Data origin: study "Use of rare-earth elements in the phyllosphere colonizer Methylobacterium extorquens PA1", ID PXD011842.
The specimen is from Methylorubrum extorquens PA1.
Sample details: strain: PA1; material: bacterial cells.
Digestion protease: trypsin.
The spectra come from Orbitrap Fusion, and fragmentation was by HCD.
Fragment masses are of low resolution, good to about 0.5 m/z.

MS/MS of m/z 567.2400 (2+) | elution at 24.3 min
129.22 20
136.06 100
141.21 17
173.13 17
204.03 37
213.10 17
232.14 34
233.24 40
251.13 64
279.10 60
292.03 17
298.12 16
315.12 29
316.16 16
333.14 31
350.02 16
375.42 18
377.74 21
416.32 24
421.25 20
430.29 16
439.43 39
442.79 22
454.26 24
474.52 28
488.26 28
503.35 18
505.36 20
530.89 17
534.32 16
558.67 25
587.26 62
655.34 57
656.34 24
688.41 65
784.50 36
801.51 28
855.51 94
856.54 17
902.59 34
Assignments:
* 439.43 = y3
* 655.34 = y5
* 784.50 = y6
* 855.51 = y7
* 279.10 = b2
* 350.02 = b3
* 421.25 = y3-H2O
* 251.13 = a2
* 558.67 = precursor-H2O^2
* 656.34 = y5 13C
* 856.54 = y7 13C
Likeliest peptide: YDAETDTYR - 0.98
Molecular formula: C48H68N12O20; Error: -1.6 ppm; Explained intensity: 35%; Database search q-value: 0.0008; Measured neutral mass: 1132.465 Da; Order not shown by the fragments: Y1-D2, T5-D6, T7-R9